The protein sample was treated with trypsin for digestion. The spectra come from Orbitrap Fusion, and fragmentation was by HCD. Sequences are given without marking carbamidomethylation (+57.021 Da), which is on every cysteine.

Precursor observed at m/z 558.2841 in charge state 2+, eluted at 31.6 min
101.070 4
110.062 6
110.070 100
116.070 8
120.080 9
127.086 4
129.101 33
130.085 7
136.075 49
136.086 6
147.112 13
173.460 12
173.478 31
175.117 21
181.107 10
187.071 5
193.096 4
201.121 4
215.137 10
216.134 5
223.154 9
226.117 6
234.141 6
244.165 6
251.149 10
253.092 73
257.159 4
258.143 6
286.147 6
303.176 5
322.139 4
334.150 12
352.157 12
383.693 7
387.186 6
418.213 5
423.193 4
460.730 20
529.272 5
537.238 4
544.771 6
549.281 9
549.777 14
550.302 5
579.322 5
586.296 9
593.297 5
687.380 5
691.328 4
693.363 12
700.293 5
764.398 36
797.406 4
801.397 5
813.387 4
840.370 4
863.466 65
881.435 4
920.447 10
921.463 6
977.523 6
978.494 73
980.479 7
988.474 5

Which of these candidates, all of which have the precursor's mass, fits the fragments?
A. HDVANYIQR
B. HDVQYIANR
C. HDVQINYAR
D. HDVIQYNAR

Option: A; peptide: HDVANYIQR.

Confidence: 0.99
Annotated peaks: 175.117 = y1, 303.176 = y2, 579.322 = y4, 693.363 = y5, 764.398 = y6, 863.466 = y7, 978.494 = y8, 253.092 = b2, 352.157 = b3, 423.193 = b4, 537.238 = b5, 700.293 = b6, 813.387 = b7, 286.147 = y2-NH3, 334.150 = b3-H2O, 101.070 = Imm-Q, 110.070 = Imm-H, 136.075 = Imm-Y